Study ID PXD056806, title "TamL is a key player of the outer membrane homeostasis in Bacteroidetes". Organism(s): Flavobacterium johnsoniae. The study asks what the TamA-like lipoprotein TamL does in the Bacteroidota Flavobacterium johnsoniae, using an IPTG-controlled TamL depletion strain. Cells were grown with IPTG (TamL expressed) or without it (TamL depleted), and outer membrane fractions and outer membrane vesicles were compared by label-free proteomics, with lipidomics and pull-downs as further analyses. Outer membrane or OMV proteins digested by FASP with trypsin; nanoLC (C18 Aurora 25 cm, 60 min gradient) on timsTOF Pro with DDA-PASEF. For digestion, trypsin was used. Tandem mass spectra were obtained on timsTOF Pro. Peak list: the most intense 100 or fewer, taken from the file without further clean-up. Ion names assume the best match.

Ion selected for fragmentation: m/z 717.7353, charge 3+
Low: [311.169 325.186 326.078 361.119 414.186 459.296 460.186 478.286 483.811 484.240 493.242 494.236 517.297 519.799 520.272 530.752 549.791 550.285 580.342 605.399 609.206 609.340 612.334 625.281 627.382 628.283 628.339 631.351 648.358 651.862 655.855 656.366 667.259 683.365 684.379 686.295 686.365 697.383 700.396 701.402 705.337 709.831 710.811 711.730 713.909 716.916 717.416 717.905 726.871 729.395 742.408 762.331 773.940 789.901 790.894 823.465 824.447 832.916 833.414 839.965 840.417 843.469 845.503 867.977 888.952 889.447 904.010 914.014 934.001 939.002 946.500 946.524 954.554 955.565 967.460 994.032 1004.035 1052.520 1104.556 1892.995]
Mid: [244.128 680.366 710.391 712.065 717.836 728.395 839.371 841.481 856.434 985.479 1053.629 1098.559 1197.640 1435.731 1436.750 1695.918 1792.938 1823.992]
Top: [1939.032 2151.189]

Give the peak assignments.
856.434 y7
985.479 y8
493.242 y8++
1098.559 y9
549.791 y9++
1197.640 y10
655.855 y11++
1695.918 y15
1823.992 y16
1939.032 y17
728.395 b7
841.481 b8
954.554 b9
1053.629 b10
773.940 b14++
1792.938 b16
946.500 b17++
967.460 y8-H2O
484.240 y8-H2O++
904.010 y16-NH3++
609.340 b6-H2O
710.391 b7-H2O
823.465 b8-H2O
824.447 b8-NH3
994.032 b18-H2O++
700.396 a7
711.730 precursor-H2O+++
712.065 precursor-NH3+++
2151.189 precursor
244.128 internal DK
361.119 internal NMD
460.186 internal NMDV
494.236 internal IEHN
729.395 b7 M+1
955.565 b9 M+1

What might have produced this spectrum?
LVDKGNTILVIEHNMDVIK, probability 99%

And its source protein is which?
UvrABC system protein A (BKM63_21685, A0A1J7CK40), residues 880 to 898 (shared; other genes: 1).